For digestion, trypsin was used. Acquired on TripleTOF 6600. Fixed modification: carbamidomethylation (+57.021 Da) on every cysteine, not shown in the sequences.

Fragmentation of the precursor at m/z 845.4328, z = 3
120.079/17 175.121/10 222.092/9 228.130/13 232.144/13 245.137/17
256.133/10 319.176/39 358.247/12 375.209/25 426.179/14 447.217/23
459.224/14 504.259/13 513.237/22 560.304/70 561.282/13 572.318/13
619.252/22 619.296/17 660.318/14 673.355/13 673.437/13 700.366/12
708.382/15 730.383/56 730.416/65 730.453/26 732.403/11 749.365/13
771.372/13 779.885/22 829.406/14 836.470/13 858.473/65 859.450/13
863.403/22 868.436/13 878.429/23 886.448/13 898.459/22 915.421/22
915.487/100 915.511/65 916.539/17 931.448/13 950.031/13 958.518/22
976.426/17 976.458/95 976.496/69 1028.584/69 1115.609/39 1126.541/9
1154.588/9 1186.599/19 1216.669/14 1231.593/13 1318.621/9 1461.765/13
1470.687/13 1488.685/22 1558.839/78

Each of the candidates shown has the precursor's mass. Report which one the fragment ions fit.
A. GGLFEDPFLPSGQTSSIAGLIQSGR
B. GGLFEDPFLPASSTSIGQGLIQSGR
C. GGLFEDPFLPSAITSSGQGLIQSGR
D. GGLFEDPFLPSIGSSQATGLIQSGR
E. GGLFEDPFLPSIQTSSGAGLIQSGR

Choice B (GGLFEDPFLPASSTSIGQGLIQSGR).

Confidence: 99%
Assignments: 175.12: y1; 232.14: y2; 319.18: y3; 560.30: y5; 730.42: y7; 858.47: y8; 915.51: y9; 1028.58: y10; 1115.61: y11; 1216.67: y12; 1461.77: y15; 1558.84: y16; 836.47: y17²⁺; 958.52: y19²⁺; 228.13: b3; 375.21: b4; 863.40: b8; 976.50: b9; 1231.59: b12; 1318.62: b13; 898.46: y9-NH3; 1126.54: b11-H2O; 1488.69: b15-H2O; 120.08: imm. F